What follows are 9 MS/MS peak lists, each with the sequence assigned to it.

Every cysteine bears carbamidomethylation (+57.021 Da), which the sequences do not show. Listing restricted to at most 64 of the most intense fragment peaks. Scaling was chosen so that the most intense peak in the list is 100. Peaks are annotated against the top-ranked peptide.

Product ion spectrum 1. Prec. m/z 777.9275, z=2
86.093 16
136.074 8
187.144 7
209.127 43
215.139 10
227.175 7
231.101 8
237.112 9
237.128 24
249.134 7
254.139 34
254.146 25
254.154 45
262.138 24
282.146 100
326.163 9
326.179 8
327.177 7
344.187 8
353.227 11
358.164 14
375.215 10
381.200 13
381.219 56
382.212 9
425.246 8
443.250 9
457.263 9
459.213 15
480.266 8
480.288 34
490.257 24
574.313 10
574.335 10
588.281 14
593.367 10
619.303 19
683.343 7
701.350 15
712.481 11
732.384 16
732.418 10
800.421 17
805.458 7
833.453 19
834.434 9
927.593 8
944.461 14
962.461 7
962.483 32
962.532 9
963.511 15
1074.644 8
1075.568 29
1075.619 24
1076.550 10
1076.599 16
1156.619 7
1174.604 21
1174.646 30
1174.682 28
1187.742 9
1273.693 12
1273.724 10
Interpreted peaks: y6 at 834.434; y7 at 962.483; y8 at 1075.568; y9 at 1174.646; y10 at 1273.724; b3 at 282.146; b4 at 381.219; b5 at 480.288; b6 at 593.367; y7-H2O at 944.461; y9-H2O at 1156.619; a3 at 254.154
Best hit: SPPVVIQCQSRKR
ID confidence: 0.90
Molecular formula: C65H115N23O19S; Theoretical neutral mass: 1553.8460 Da; Share of listed intensity explained: 35%; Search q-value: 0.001; Source protein: Cilia- and flagella-associated protein 47 (CFAP47, Q6ZTR5); Position in protein: 2897-2909

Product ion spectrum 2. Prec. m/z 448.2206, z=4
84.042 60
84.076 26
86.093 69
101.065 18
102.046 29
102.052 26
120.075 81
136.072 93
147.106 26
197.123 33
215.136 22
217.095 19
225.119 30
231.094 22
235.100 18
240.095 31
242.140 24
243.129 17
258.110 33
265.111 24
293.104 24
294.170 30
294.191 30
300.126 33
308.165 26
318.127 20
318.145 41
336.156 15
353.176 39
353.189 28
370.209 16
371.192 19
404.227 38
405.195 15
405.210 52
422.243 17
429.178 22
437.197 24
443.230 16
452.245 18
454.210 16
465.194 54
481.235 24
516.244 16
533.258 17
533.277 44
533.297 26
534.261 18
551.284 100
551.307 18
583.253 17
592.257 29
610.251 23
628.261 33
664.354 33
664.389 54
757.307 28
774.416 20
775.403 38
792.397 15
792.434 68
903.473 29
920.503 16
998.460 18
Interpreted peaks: y2 at 294.191; y3 at 422.243; y4 at 551.284; y5 at 664.354; y6 at 792.434; y7 at 920.503; b2 at 235.100; b3 at 336.156; b4 at 465.194; b5 at 628.261; b6 at 757.307; b8 at 998.460; y3-H2O at 404.227; y3-NH3 at 405.210; y4-H2O at 533.277; y4-NH3 at 534.261; y6-H2O at 774.416; y6-NH3 at 775.403; y7-NH3 at 903.473; y7-NH3^2+ at 452.245; b2-H2O at 217.095; b3-H2O at 318.145; b5-H2O at 610.251; a3 at 308.165; STE internal at 318.127; ELQ-H2O internal at 353.189; LQQ internal at 370.209; ELQ internal at 371.192; imm E-H2O at 84.042; imm E at 102.052
Best hit: FSTEYELQQLEQFK
ID confidence: 0.99
Molecular formula: C82H120N18O27; Theoretical neutral mass: 1788.8570 Da; Share of listed intensity explained: 49%; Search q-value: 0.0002; Source protein: Aminopeptidase N (ANPEP, P15144); Position in protein: 909-922

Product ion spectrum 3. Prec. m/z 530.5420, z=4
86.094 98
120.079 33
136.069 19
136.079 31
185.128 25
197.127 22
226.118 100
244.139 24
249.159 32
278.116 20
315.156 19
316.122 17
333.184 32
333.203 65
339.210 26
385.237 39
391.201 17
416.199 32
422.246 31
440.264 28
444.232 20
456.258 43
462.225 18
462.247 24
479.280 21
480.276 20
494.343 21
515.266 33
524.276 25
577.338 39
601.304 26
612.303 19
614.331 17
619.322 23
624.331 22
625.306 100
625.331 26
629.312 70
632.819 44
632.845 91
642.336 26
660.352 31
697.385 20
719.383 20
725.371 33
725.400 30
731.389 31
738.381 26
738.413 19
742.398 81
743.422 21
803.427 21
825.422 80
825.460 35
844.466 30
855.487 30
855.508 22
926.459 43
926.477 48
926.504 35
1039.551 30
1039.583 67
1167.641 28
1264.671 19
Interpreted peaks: y2 at 333.184; y3 at 462.225; y4 at 625.306; y5 at 738.381; y6 at 825.422; y7 at 926.459; y8 at 1039.551; y9 at 1167.641; y10 at 1264.671; y10^2+ at 632.845; b2 at 185.128; b4 at 416.199; b5 at 515.266; b6 at 629.312; b7 at 742.398; b8 at 855.487; y3-H2O at 444.232; y10-NH3^2+ at 624.331; b6-NH3 at 612.303; b7-NH3 at 725.371; PQ internal at 226.118; IPQ internal at 339.210; imm L/I at 86.094; imm Y at 136.079
Best hit: LAACVNLIPQITSIYEWK
ID confidence: 0.99
Molecular formula: C98H155N23O27S; Theoretical neutral mass: 2118.1183 Da; Share of listed intensity explained: 49%; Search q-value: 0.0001; Source protein: Protein CutA (CUTA, O60888); Position in protein: 93-110

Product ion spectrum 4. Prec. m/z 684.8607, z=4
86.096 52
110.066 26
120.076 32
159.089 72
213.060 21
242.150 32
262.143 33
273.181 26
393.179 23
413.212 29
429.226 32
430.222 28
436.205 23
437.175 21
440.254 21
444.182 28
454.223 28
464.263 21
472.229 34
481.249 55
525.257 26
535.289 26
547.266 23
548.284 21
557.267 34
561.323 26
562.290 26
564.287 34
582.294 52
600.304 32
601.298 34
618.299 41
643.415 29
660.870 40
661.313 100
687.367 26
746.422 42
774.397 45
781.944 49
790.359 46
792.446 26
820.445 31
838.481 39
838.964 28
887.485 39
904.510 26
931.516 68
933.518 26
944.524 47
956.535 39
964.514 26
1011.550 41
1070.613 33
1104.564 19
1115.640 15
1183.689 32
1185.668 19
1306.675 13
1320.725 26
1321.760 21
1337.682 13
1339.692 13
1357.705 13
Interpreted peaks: y2 at 262.143; y4 at 561.323; y8 at 956.535; y9 at 1070.613; y10 at 1183.689; y11 at 1320.725; y11^2+ at 660.870; y13^2+ at 781.944; y14^2+ at 838.481; y15^2+ at 931.516; y16^2+ at 1011.550; b4 at 430.222; b6 at 618.299; b4-NH3 at 413.212; b6-H2O at 600.304; b6-NH3 at 601.298; WIE internal at 429.226; PCW internal at 444.182; PCWI internal at 557.267; imm L/I at 86.096; imm W at 159.089
Best hit: QTVTSTPCWIELHLNGPLQWLDK
ID confidence: 0.99
Molecular formula: C124H190N32O36S; Theoretical neutral mass: 2735.3741 Da; Share of listed intensity explained: 39%; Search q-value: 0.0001

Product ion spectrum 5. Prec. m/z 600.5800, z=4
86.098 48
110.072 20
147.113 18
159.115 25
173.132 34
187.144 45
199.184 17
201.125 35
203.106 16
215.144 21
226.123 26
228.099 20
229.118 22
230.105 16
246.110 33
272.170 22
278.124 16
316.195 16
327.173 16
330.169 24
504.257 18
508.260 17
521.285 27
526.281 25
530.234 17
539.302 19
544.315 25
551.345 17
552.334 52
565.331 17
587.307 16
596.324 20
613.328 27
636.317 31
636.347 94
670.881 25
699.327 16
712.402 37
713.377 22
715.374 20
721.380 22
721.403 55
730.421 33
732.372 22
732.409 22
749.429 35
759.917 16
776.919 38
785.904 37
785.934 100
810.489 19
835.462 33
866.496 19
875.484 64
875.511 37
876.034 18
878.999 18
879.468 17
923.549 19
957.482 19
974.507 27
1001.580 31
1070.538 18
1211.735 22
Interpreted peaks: y1 at 147.113; y6 at 732.372; y8 at 957.482; y11^2+ at 670.881; y12^2+ at 721.380; y13^2+ at 785.904; y14^2+ at 835.462; y15^2+ at 878.999; b2 at 215.144; b3 at 316.195; b5 at 544.315; b7 at 730.421; b19^2+ at 1070.538; y5-NH3 at 587.307; y6-NH3 at 715.374; y13-H2O^2+ at 776.919; b5-H2O at 526.281; b7-H2O at 712.402; b13-NH3^2+ at 713.377; a2 at 187.144; prec-NH3^4+ at 596.324; TVE internal at 330.169; imm L/I at 86.098
Best hit: TLTVEVSVETIRNPQQQESLK
ID confidence: 0.99
Molecular formula: C102H175N29O37; Theoretical neutral mass: 2398.2704 Da; Share of listed intensity explained: 34%; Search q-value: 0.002; Source protein: BAG family molecular chaperone regulator 2 (BAG2, O95816); Position in protein: 91-111

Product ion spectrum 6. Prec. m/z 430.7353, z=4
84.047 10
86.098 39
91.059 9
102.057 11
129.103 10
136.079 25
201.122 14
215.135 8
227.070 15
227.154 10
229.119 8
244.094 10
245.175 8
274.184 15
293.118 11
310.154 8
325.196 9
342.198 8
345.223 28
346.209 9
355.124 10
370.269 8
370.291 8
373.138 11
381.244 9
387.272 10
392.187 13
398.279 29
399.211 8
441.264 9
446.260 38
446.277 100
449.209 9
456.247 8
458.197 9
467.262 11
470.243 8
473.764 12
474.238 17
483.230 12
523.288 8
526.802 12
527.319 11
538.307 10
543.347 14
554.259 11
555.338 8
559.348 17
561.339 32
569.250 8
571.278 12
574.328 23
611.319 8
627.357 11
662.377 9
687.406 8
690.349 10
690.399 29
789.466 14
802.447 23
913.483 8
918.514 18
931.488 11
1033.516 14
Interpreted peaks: y2 at 274.184; y3 at 345.223; y4 at 446.277; y5 at 559.348; y6 at 687.406; y7 at 802.447; y8 at 931.488; b4 at 398.279; b5 at 561.339; b6 at 690.399; b7 at 789.466; b8 at 918.514; b9 at 1033.516; y8-H2O at 913.483; y10-H2O^2+ at 571.278; b4-NH3 at 381.244; b5-H2O at 543.347; EV-CO internal at 201.122; EV internal at 229.119; DQ internal at 244.094; YE internal at 293.118; EDQ-H2O internal at 355.124; EDQ internal at 373.138; VYE internal at 392.187; GVYE internal at 449.209; imm E-H2O at 84.047; imm L/I at 86.098; imm E at 102.057
Best hit: KLGVYEVEDQITAVR
ID confidence: 0.99
Molecular formula: C76H126N20O25; Theoretical neutral mass: 1718.9203 Da; Share of listed intensity explained: 57%; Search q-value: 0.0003; Source protein: Prolyl endopeptidase FAP (FAP, Q12884); Position in protein: 591-605

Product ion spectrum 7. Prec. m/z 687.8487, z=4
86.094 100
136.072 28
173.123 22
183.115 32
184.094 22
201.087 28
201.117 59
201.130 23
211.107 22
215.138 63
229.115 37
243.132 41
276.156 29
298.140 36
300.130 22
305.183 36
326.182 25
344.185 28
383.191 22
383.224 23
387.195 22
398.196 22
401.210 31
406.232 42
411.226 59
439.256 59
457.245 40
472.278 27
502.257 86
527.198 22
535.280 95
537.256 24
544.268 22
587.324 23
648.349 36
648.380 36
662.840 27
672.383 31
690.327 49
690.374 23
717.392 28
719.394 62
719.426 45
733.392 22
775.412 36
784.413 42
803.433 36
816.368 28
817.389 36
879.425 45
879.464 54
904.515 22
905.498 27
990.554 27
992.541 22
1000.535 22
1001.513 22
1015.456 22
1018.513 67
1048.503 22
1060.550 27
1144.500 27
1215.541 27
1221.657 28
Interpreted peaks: y3 at 305.183; y4 at 406.232; y5 at 535.280; y6 at 648.349; y7 at 719.394; y8 at 879.425; y9 at 992.541; y19^2+ at 1060.550; b2 at 229.115; b18^2+ at 1015.456; y14-H2O^2+ at 816.368; b2-H2O at 211.107; b3-H2O at 298.140; b4-H2O at 411.226; a2 at 201.117; IET internal at 344.185; SLAE internal at 401.210; imm L/I at 86.094
Best hit: EVSLAEAQSLAEHYDILCAIETSAK
ID confidence: 0.90
Molecular formula: C118H190N30O43S; Theoretical neutral mass: 2747.3324 Da; Share of listed intensity explained: 35%; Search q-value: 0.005; Source protein: Ras-related protein Rab-43 (RAB43, Q86YS6); Position in protein: 140-164

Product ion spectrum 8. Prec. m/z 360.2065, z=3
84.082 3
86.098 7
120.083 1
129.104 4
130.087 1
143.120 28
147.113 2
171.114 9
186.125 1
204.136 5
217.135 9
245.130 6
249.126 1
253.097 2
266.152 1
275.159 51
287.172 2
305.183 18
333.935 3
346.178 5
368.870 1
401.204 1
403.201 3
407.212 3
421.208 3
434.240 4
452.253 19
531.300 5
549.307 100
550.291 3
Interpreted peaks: y1 at 147.113; b3 at 287.172; b4 at 434.240; b5 at 531.300; b5^2+ at 266.152; b6^2+ at 346.178; y1-H2O at 129.104; y1-NH3 at 130.087; imm K-NH3 at 84.082; imm L/I at 86.098; imm F at 120.083
Best hit: TKGFPCLKK
ID confidence: 0.90
Molecular formula: C49H83N13O12S; Theoretical neutral mass: 1077.6005 Da; Share of listed intensity explained: 11%; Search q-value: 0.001

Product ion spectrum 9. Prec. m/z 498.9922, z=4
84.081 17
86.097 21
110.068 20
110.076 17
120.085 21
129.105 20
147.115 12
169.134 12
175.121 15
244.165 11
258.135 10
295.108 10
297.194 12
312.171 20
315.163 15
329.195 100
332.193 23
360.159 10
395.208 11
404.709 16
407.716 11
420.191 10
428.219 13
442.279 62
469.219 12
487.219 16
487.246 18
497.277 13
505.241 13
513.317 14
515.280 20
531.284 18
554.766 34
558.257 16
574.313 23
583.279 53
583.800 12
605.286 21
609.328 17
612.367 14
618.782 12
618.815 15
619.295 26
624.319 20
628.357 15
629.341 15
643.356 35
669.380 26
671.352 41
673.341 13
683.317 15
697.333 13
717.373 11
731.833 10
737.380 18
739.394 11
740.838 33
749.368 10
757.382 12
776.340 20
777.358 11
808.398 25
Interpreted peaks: y1 at 175.121; y3 at 329.195; y4 at 442.279; y5 at 513.317; y6 at 628.357; y7 at 757.382; b5 at 487.219; b6 at 558.257; b7 at 671.352; b8 at 808.398; b8^2+ at 404.709; b9^2+ at 469.219; b12^2+ at 554.766; b13^2+ at 583.279; b14^2+ at 618.782; b15^2+ at 683.317; b16^2+ at 740.838; b17^2+ at 776.340; y3-NH3 at 312.171; y7-H2O at 739.394; b16-H2O^2+ at 731.833; a7 at 643.356; imm L/I at 86.097; imm H at 110.068
Best hit: RSAGDALHEGGGGAEDALGPR
ID confidence: 0.99
Molecular formula: C80H129N29O31; Theoretical neutral mass: 1991.9409 Da; Share of listed intensity explained: 52%; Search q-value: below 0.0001; Source protein: Formin-2 (FMN2, Q9NZ56); Position in protein: 10-30

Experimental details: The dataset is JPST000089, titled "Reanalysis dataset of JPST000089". The specimen is from Homo sapiens. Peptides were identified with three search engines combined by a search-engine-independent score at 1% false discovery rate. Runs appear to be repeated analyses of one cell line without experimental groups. The protease used was trypsin. Spectra from TripleTOF 5600.